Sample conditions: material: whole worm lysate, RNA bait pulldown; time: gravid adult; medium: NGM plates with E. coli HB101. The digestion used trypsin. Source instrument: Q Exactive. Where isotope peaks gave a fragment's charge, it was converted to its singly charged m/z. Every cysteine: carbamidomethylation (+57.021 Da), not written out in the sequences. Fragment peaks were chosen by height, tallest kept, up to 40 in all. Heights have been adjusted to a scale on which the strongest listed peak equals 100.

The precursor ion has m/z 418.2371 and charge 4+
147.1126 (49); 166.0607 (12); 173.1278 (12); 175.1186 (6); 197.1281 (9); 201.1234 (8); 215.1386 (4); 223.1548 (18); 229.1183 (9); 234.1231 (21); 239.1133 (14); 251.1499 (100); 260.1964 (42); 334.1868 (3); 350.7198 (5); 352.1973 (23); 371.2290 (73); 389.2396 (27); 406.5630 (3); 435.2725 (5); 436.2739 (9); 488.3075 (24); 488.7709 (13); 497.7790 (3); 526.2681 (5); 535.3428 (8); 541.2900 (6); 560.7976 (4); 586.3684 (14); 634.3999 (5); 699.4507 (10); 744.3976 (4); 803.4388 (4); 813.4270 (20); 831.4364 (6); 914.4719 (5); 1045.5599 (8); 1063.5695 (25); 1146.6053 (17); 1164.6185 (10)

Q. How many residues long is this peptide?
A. The peptide is 14 residues long.

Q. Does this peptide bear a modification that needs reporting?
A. Negative.

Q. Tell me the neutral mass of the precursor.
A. From (m/z − 1.00728) × 4 we get 1668.919 Da.

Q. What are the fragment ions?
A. 251.1499 b(2), 371.2290 y(3)-H2O, 147.1126 y(1), 260.1964 y(2), 389.2396 y(3), 1063.5695 b(9)-H2O, 488.3075 y(4), 352.1973 b(3), 223.1548 a(2), 239.1133 HT internal, 488.7709 b(8)-H2O++, 173.1278 TV-CO internal, 1164.6185 b(10)-H2O, 229.1183 VE internal, 201.1234 TV internal, 541.2900 b(9)++, 350.7198 b(6)-H2O++, 334.1868 b(3)-H2O, 497.7790 b(8)++

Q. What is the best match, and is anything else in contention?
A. LHTPLRFESTVELK
Estimated confidence: 0.99